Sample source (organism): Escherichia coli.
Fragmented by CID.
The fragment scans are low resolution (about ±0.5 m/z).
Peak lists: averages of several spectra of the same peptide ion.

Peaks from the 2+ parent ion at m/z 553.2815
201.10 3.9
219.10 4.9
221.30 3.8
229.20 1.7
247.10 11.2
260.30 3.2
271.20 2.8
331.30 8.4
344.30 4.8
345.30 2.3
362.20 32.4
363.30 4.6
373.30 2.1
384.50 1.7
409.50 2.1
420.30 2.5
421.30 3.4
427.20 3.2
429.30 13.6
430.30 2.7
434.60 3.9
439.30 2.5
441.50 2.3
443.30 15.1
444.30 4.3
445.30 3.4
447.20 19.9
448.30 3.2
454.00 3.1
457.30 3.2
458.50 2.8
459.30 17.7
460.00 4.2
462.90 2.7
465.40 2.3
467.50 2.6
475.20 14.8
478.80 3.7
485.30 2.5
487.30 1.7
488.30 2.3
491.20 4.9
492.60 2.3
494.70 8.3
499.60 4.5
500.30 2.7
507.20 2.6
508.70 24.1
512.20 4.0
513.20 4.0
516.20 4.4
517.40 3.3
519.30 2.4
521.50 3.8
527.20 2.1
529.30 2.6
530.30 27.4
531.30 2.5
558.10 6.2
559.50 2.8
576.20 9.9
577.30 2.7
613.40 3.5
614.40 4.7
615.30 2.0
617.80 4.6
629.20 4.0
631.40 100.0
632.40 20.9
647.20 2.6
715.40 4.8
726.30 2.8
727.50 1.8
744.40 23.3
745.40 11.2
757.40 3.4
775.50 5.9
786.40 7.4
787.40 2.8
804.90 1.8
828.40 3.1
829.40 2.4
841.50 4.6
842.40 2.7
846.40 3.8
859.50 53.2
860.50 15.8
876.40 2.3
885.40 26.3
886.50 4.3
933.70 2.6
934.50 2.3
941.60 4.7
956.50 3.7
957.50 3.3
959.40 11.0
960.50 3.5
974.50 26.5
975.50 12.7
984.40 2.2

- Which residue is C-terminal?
  Lysine, i.e. K.

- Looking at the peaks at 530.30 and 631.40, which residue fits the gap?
  It works out to 101.10, which fits threonine (T) (residue mass 101.05).

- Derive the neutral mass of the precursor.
  1104.548 Da [(m/z − 1.00728) × 2].

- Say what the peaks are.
  y6 = 631.40; y8 = 859.50; b3 = 362.20; y5 = 530.30; y9 = 974.50; y7 = 744.40; y6 M+1 = 632.40; a4 = 447.20; y4 = 459.30; y8 M+1 = 860.50; b4 = 475.20; y9 M+1 = 975.50; y7 M+1 = 745.40; b2 = 247.10; b9 = 959.40; b5 = 576.20; y3 = 331.30; a2 = 219.10; y6-NH3 = 614.40; y8-H2O = 841.50; b3 M+1 = 363.30; b8 = 846.40; y9-H2O = 956.50; b9 M+1 = 960.50; y6-H2O = 613.40; b7-H2O = 757.40; y2 = 260.30; b8-H2O = 828.40; b5 M+1 = 577.30; b6 = 647.20; y5 M+1 = 531.30; y6-NH3 M+1 = 615.30

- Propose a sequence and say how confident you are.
  MDDLTAQALK (0.99)

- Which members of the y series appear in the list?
  y2, y3, y4, y5, y6, y7, y8 and y9.

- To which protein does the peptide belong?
  Protein Syd (syd, P0A8U0), residues 1 to 10.

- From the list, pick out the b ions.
  b2, b3, b4, b5, b6, b8 and b9.

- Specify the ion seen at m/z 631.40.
  m/z 631.40 is identified as y6, representing the last 6 residues (TAQALK), charge 1+.